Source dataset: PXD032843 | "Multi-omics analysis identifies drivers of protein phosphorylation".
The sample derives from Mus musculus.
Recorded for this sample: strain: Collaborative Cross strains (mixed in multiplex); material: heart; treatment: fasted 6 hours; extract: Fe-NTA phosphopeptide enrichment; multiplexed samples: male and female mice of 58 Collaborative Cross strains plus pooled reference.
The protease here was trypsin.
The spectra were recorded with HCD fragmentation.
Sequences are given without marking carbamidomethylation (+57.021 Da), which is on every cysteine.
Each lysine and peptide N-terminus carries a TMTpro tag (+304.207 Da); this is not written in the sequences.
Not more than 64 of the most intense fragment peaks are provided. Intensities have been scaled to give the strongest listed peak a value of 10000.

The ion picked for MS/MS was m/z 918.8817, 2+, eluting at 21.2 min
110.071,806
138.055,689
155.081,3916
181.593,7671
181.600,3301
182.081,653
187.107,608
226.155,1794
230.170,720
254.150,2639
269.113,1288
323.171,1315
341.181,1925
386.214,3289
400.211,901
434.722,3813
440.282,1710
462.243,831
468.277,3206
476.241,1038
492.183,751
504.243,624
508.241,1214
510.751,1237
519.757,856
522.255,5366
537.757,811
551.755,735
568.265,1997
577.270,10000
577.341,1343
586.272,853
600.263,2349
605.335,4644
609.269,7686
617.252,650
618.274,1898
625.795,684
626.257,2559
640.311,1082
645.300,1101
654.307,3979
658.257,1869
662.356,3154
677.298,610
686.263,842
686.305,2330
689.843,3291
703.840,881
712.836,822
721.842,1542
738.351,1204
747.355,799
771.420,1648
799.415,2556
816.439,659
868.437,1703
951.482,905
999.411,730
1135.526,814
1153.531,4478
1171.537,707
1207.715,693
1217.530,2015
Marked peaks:
182.08	y1
269.11	y2
522.26	y5
468.28	b1
605.34	b2
662.36	b3
799.42	b4
658.26	b8++
504.24	y5-H2O
868.44	b5-H3PO4
508.24	b6-H3PO4++
551.76	b7-H3PO4++
1217.53	b8-H3PO4
609.27	b8-H3PO4++
686.31	b10-H3PO4++
440.28	a1
577.34	a2
771.42	a4
254.15	internal PGV
341.18	internal PGVS
110.07	imm. H
Peptide: YHGHS(ph)M(ox)SDPGVSY
Match confidence: 0.99
Modifications: phosphorylation on S5 and oxidation on M6
Molecular formula: C70[13C]7H111N18[15N]2O28PS
Explained intensity: 38%
Protein match: Pyruvate dehydrogenase E1 component subunit alpha, somatic form, mitochondrial (Pdha1, P35486)
Taxon: Mus musculus